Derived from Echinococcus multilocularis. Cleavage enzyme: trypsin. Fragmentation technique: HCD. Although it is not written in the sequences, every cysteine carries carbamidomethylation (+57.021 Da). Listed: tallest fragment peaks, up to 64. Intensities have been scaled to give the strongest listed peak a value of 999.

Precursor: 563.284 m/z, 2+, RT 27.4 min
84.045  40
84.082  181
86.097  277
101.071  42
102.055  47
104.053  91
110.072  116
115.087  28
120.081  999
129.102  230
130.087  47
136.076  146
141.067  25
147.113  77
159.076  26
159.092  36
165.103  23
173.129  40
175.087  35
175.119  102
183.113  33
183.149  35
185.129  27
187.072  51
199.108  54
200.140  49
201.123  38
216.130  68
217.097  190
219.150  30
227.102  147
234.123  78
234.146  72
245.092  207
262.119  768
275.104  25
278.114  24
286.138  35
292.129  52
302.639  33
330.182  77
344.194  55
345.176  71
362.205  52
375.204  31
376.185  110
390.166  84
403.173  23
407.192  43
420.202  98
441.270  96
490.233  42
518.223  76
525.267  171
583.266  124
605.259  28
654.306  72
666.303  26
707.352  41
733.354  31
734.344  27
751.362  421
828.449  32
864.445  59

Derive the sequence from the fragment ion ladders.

The neutral mass is 1124.553 Da for the 2+ precursor at m/z 563.284.

From the C-terminus, the y series, with water plus one proton (19.018) as its origin:
y1 147.113: +128.095 = K
y2 234.146: +87.033 = S
y3 362.205: +128.059 = Q
y4 525.267: +163.062 = Y
y5 654.306: +129.039 = E
y6 751.362: +97.056 = P
y7 864.445: +113.083 = L/I
Last y ion to MH+: 261.12 = a gap that fits F + N (order open)

In the b series, reading runs from the N-terminus and begins at a proton (1.007):
b2 262.119: +261.112 = a gap that fits F + N (order open)
b3 375.204: +113.085 = L/I

Sequence with mass gaps: (261.112 Da)LPEYQSK. L = Leu or Ile.

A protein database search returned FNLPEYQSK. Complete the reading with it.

- FN: calculated 261.111, observed 261.112
Calculated mass 1124.550 Da; observed 1124.553 Da.

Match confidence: 99%
Matched peaks:
ion	m/z
E-H2O immonium	84.05
K-NH3 immonium	84.08
L/I immonium	86.10
Q immonium	101.07
E immonium	102.06
F immonium	120.08
y1-H2O	129.10
y1-NH3	130.09
Y immonium	136.08
y1	147.11
internal PE-CO	199.11
internal PE	227.10
a2	234.12
y2	234.15
b2-NH3	245.09
b2	262.12
internal YQ	292.13
y3-H2O	344.19
y3-NH3	345.18
y3	362.21
b3	375.20
y6++	376.19
internal PEY	390.17
internal PEYQ	518.22
y4	525.27
internal PEYQS	605.26
y5	654.31
y6-H2O	733.35
y6-NH3	734.34
y6	751.36
y7	864.45